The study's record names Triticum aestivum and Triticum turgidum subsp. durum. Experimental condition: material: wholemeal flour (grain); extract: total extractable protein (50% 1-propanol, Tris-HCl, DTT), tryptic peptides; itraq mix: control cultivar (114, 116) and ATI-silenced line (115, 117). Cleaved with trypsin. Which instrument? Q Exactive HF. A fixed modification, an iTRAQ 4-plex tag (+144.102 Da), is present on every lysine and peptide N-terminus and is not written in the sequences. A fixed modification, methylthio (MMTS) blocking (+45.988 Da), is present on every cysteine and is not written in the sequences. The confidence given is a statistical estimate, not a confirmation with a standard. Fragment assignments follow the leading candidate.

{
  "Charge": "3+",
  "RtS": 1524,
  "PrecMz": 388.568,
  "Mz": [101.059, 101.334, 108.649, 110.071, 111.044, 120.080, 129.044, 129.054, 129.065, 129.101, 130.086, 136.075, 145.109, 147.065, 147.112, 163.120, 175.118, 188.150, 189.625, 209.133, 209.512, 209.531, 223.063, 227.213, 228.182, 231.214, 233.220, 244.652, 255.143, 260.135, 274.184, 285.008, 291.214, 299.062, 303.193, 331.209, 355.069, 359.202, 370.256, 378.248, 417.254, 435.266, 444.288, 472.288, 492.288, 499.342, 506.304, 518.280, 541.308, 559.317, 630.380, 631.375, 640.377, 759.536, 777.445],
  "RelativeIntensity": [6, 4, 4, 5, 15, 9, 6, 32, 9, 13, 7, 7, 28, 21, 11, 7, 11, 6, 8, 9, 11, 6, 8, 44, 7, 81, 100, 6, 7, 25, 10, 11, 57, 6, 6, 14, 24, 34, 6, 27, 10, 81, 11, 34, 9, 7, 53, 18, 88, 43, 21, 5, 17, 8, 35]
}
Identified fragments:
y(1): 291.214
y(2): 378.248
y(2)++: 189.625
y(3): 435.266
y(4): 506.304
y(5)++: 303.193
b(1): 260.135
b(2): 359.202
b(3): 472.288
b(4): 559.317
y(1)-NH3: 274.184
y(3)-H2O: 417.254
y(3)-H2O++: 209.133
y(4)-H2O++: 244.652
b(4)-H2O: 541.308
b(5)-H2O: 640.377
a(2): 331.209
a(3): 444.288
internal AG: 129.065
intact tag: 145.109
Suggested sequence: DVLSVAGSK (confidence 0.99)
Modified residues: only the fixed ones
Molecular formula: C45[13C]6H90N12[15N]2O16
Calculated mass: 1162.6801 Da
Explained intensity: 50%
Bond coverage: 8 of 8
Observed mass: 1162.682 Da